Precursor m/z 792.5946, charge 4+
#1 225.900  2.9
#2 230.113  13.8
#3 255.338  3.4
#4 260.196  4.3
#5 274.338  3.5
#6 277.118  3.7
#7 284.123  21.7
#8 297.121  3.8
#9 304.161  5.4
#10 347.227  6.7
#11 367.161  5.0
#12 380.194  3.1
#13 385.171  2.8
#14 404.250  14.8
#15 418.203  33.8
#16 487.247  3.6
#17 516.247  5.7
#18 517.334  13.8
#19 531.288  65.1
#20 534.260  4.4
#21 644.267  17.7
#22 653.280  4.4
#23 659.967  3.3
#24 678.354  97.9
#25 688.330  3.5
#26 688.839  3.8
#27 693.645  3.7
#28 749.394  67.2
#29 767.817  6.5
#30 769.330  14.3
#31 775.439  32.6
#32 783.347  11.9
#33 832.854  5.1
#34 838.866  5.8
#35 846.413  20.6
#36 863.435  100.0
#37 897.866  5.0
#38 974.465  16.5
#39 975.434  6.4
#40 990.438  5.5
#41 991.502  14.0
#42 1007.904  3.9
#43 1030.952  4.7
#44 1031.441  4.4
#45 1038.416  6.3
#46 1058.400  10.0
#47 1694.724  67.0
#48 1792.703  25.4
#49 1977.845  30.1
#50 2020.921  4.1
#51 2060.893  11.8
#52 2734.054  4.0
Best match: GERGEDS(ph)SEEKHLEEPGETQNAFLNER (confidence 50%); alternatively GERGEDSS(ph)EEKHLEEPGETQNAFLNER (confidence 45%)
Source protein: Secretogranin-1 (CHGB, P05060)
Protein positions: 176-202
Organism: Homo sapiens
Annotated peaks (best match):
230.113,TQ internal
284.123,EPG internal
304.161,y2
380.194,HLE internal
385.171,PGET internal
418.203,y3
487.247,y8-H2O 2+
531.288,y4
644.267,b6
678.354,y5
688.330,y12 2+
749.394,y6
767.817,b13 2+
783.347,b14-H3PO4 2+
846.413,y7-NH3
863.435,y7
974.465,y8-NH3
991.502,y8
1038.416,b18 2+
1058.400,b10-H3PO4
1694.724,b15-H3PO4
1792.703,b15
1977.845,b18-H3PO4

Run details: The sample was sourced from Homo sapiens. The sample: material: cerebrospinal fluid. Enzyme: trypsin. Spectrometer: Q Exactive. The software merged each recognised isotope cluster into one peak at charge 1.